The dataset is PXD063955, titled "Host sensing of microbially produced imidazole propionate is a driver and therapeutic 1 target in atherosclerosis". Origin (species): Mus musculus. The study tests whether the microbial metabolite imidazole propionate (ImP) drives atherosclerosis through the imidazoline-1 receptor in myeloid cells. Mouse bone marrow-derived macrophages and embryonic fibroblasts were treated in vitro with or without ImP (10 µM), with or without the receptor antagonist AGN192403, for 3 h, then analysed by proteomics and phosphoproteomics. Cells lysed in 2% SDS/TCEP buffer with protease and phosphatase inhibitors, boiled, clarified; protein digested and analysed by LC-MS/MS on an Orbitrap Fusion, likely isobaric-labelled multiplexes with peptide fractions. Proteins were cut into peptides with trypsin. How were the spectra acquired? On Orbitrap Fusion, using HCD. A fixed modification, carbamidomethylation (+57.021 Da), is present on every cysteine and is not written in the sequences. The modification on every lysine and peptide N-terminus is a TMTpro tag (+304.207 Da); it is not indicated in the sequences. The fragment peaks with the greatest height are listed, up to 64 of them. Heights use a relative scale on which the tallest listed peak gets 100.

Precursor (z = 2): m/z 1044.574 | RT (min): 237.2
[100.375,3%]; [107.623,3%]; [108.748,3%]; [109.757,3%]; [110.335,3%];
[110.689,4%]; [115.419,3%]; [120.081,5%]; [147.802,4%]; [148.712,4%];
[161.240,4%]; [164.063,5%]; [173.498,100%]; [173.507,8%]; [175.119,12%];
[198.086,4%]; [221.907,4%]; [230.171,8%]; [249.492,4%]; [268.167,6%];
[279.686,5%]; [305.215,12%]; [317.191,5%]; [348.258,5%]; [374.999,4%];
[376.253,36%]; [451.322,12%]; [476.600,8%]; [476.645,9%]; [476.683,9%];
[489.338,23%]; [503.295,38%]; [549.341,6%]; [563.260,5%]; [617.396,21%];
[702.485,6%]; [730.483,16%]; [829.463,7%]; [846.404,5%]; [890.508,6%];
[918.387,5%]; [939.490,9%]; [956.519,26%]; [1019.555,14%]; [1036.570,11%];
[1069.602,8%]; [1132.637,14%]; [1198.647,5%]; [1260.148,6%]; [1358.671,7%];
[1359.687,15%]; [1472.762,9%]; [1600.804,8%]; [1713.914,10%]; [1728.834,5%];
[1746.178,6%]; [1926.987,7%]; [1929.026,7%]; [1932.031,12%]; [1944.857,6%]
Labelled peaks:
y1	175.119
int. LPG	268.167
intact tag	305.215
a1	348.258
b1	376.253
b2	489.338
y4	503.295
b3	617.396
a4	702.485
b4	730.483
b5	890.508
y9-NH3	939.490
y9	956.519
b6	1019.555
y10	1069.602
b7	1132.637
y11	1198.647
y12	1358.671
b13	1713.914
Top hit: ALQICELPGLADQVTR, very high, 99%
Mods: only the fixed ones | Monoisotopic mass: 2087.1370 Da | Cleavages seen: 10 of 15 | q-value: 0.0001 | Taxon: Mus musculus | Observed mass: 2087.133 Da | Order taken from the database: P8-D12, V14-T15